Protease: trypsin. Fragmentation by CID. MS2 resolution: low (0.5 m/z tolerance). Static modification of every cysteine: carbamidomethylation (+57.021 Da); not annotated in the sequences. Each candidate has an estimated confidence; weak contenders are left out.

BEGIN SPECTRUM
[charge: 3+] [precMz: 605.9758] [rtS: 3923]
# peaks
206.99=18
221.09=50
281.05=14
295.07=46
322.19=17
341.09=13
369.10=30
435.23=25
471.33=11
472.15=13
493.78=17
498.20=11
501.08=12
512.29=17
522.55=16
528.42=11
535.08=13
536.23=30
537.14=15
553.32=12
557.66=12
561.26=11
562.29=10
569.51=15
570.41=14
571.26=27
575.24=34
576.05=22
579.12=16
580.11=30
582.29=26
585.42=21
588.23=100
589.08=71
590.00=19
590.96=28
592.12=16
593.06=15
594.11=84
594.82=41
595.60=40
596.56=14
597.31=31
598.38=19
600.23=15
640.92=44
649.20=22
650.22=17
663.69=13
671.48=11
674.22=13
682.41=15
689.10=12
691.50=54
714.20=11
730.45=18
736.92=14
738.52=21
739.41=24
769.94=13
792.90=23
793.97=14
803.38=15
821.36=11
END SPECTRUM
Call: ITTAEQEGSSYLTLFR
Confidence: fairly confident, 90%
Mods: none
Elemental formula: C80H126N20O28
Share of listed intensity explained: 21%
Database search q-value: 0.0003
Observed mass: 1814.906 Da
Stretches of unproven order: I1-E7, G8-Y11
Fragment matches:
- 322.19: y2
- 435.23: y3
- 493.78: y8^2+ or b10-18^2+
- 498.20: b5-18
- 522.55: y9^2+
- 536.23: y4
- 537.14: y4 13C
- 575.24: b11-18^2+
- 600.23: precursor-18^3+
- 640.92: b12^2+
- 649.20: y5
- 691.50: b13^2+
- 821.36: b15^2+